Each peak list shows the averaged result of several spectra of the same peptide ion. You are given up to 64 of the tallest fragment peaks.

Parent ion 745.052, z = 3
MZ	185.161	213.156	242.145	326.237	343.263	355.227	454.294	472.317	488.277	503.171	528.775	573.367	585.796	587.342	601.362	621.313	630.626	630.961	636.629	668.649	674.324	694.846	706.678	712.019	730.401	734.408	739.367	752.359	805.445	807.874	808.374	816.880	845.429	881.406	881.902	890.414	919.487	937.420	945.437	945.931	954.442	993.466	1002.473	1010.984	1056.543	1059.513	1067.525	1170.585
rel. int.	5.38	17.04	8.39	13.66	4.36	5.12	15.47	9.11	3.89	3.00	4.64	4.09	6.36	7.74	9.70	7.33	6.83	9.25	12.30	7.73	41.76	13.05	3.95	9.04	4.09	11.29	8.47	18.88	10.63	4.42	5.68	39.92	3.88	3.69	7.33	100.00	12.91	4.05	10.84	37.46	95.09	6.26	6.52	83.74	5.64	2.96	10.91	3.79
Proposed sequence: VLIQFEDFANHNAFDLLAR (0.99)
Mods: none | Stretches of unproven order: L16-R19
Interpreted peaks:
| m/z | ion |
|---|---|
| 185.161 | a2 |
| 213.156 | b2 |
| 242.145 | internal IQ |
| 326.237 | b3 |
| 355.227 | internal LIQ |
| 454.294 | b4 |
| 472.317 | y4 |
| 528.775 | y9++ |
| 573.367 | a5 |
| 585.796 | y10++ |
| 587.342 | y5 |
| 601.362 | b5 |
| 621.313 | y11++ |
| 636.629 | y16+++ |
| 674.324 | y17+++ |
| 694.846 | y12++ |
| 712.019 | y18+++ |
| 730.401 | b6 |
| 734.408 | y6 |
| 739.367 | parent-NH3+++ |
| 752.359 | y13++ |
| 805.445 | y7 |
| 807.874 | y14-H2O++ |
| 808.374 | y14-NH3++ |
| 816.880 | y14++ |
| 845.429 | b7 |
| 881.406 | b15++ |
| 881.902 | y15-NH3++ |
| 890.414 | y15++ |
| 919.487 | y8 |
| 945.437 | y16-H2O++ |
| 945.931 | y16-NH3++ |
| 954.442 | y16++ |
| 1002.473 | y17-NH3++ |
| 1010.984 | y17++ |
| 1056.543 | y9 |
| 1067.525 | y18++ |
| 1170.585 | y10 |

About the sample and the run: The sample material stems from Zea mays. How were the ions fragmented? By CID.